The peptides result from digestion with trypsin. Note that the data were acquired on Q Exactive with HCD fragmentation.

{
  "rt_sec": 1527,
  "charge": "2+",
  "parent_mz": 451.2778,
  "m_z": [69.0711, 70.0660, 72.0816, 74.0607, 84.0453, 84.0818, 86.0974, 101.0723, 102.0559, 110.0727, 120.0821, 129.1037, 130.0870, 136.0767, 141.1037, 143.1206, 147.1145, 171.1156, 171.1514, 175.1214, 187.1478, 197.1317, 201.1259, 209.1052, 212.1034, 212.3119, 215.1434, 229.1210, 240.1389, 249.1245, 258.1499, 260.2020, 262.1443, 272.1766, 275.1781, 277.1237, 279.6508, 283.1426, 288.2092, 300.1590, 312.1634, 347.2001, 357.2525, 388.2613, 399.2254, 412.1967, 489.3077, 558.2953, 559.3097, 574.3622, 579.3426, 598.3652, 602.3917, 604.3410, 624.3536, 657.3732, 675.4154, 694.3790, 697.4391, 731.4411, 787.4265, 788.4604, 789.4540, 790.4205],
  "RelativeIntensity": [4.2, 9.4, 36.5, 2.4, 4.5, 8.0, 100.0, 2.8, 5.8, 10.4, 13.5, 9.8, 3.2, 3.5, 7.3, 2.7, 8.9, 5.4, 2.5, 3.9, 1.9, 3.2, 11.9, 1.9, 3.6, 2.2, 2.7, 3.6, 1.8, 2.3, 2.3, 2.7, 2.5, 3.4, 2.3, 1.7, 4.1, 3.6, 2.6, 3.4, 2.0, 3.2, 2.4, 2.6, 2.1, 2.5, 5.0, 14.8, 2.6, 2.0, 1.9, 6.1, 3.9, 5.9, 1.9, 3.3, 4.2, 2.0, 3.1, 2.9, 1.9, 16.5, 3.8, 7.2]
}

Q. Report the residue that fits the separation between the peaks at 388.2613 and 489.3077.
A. gap=101.0464; residue=threonine (T); residue mass=101.0477

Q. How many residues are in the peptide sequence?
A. Its length is 8 residues.

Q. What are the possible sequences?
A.
1. IGELTQLK [0.99]

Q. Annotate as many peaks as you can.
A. 74.0607 = T immonium | 84.0453 = E-H2O immonium | 84.0818 = K-NH3 immonium | 86.0974 = L/I immonium | 101.0723 = Q immonium | 102.0559 = E immonium | 129.1037 = y1-H2O | 130.0870 = y1-NH3 | 143.1206 = a2 | 147.1145 = y1 | 171.1156 = b2 | 260.2020 = y2 | 300.1590 = b3 | 388.2613 = y3 | 489.3077 = y4 | 602.3917 = y5 | 624.3536 = b6-H2O | 731.4411 = y6 | 788.4604 = y7

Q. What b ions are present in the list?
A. b2 and b3.